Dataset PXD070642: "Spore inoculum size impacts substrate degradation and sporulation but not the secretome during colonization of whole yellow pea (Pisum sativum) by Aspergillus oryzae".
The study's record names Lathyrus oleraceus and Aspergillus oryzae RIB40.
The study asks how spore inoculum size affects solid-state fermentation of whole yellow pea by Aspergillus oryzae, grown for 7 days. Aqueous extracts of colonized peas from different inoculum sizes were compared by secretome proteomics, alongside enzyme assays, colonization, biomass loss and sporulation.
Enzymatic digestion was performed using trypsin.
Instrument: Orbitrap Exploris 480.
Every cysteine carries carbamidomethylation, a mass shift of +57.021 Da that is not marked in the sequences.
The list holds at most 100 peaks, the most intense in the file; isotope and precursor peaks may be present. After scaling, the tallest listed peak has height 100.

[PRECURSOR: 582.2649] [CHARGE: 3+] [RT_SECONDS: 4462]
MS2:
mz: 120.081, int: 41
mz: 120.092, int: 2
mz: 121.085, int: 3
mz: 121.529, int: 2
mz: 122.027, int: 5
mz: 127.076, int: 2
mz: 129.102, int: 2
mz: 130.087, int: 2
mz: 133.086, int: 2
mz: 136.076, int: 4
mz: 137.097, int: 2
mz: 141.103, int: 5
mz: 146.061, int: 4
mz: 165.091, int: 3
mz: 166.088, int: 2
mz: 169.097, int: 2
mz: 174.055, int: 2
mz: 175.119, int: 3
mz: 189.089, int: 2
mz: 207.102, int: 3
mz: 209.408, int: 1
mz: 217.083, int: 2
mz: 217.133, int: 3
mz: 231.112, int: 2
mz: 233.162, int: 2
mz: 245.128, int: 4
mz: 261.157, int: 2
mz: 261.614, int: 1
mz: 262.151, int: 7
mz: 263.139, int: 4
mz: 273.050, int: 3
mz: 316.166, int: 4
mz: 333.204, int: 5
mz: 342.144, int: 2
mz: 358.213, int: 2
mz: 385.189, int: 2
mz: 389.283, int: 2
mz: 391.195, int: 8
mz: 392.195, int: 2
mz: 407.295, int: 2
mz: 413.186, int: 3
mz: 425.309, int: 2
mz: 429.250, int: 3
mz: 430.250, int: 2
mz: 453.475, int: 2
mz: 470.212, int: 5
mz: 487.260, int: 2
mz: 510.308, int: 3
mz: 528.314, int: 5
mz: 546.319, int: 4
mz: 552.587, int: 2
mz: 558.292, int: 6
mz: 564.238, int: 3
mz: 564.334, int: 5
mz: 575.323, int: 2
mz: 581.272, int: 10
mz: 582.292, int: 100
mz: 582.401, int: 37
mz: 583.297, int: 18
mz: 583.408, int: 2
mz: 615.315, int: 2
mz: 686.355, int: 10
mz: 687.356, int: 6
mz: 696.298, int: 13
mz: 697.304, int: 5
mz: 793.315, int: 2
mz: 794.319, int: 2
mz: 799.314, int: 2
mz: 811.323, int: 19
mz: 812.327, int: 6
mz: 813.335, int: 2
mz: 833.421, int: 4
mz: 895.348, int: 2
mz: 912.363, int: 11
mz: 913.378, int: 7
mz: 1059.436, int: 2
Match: APFLEQFTDDW[+3.9949]ESR
Chance of being right: 0.90
Modifications: oxidation to kynurenine on W11
Molecular formula: C78H109N19O27
Calculated mass: 1743.7740 Da
Precursor error: -0.7 ppm
Explained intensity: 40%
Bonds covered: 11 of 13
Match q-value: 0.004
Organism: Aspergillus oryzae
Explained peaks:
- y1+, 175.119
- y2+, 262.151
- y3+, 391.195
- y5+, 696.298
- y6+, 811.323
- y7+, 912.363
- y8+, 1059.436
- b2+, 169.097
- b3+, 316.166
- b4+, 429.250
- b5+, 558.292
- b6+, 686.355
- b7+, 833.421
- y4-NH3+, 564.238
- y6-H2O+, 793.315
- y7-NH3+, 895.348
- a2+, 141.103
- internal TD, 217.083
- internal PF-CO, 217.133
- internal PF, 245.128
- internal PFL, 358.213
- internal PFLEQ, 615.315
- immonium F, 120.081
- immonium F 13C, 121.085
- y3+ 13C, 392.195
- b4+ 13C, 430.250
- b6+ 13C, 687.356
- y5+ 13C, 697.304
- y6-H2O+ 13C, 794.319
- y6+ 13C, 812.327
- y6+ 13C2, 813.335